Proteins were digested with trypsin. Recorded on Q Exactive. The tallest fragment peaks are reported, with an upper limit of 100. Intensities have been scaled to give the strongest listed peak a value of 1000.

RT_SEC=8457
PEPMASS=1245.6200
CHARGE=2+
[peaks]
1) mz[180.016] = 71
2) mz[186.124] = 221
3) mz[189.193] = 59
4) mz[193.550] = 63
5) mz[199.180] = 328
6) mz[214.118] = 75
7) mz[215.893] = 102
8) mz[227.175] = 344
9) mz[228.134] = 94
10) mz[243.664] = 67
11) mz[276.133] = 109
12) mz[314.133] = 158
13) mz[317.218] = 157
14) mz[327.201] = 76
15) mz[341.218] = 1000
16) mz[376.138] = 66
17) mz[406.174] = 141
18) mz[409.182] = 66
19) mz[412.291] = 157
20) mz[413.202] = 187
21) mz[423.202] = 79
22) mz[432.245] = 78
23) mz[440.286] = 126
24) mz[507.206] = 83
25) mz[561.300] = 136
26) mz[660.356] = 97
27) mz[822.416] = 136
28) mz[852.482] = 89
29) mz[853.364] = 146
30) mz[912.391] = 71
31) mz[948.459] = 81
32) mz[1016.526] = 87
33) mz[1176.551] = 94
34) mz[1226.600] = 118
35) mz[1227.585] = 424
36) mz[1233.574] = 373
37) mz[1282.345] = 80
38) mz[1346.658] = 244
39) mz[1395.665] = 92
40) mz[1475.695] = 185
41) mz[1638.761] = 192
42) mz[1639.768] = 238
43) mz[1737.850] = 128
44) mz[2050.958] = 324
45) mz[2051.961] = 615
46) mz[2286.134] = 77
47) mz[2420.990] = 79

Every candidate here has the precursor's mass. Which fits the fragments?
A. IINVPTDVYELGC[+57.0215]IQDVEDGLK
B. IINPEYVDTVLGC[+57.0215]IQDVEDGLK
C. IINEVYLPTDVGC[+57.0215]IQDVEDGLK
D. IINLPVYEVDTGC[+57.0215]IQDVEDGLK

A, which is IINVPTDVYELGC[+57.0215]IQDVEDGLK. The matched b and y ions number 15 for A, 9 for B, 8 for C and 8 for D.

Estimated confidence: 99%
Assignments: 186.124 [int. NV-28], 199.180 [a2], 214.118 [int. NV], 227.175 [b2], 228.134 [int. IN], 314.133 [int. PTD], 317.218 [y3], 327.201 [int. INV], 341.218 [b3], 412.291 [a4], 413.202 [int. VPTD], 432.245 [y4], 440.286 [b4], 507.206 [int. DVYE], 660.356 [y6], 852.482 [b8], 1016.526 [y9], 1176.551 [y10], 1233.574 [y11], 1346.658 [y12], 1475.695 [y13], 1638.761 [y14], 1639.768 [y14 iso1], 1737.850 [y15], 2050.958 [y18], 2051.961 [y18 iso1]